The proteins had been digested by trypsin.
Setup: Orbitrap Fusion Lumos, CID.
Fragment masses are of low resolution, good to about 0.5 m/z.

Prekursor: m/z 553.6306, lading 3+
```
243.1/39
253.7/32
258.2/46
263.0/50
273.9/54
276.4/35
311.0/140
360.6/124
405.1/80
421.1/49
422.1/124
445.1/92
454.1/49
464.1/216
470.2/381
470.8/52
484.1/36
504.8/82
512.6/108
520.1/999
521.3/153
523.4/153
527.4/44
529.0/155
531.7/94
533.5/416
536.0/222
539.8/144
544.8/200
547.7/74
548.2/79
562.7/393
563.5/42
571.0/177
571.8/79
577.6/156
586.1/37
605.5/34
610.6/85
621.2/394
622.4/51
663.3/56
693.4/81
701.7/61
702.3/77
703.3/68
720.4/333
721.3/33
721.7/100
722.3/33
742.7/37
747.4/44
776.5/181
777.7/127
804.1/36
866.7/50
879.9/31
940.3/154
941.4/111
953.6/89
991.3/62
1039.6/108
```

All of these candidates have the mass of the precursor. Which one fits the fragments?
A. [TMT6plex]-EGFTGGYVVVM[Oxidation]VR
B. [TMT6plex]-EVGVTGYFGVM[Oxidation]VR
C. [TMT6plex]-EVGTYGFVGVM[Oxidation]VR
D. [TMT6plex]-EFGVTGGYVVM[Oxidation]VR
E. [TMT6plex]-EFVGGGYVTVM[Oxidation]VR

[TMT6plex]-EFVGGGYVTVM[Oxidation]VR, option E. Count the b and y ions that match: 8 for A, 5 for B, 4 for C, 5 for D and 13 for E.

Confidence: 0.99
Ions assigned: y3 (421.1), y4 (520.1), y5 (621.2), y5++ (311.0), y6 (720.4), y6++ (360.6), y8 (940.3), y11++ (577.6), b7++ (470.2), b11++ (693.4), b12++ (742.7), b10-H2O++ (610.6), y4 iso1 (521.3), y5 iso1 (622.4), y6 iso1 (721.3), y8 iso1 (941.4)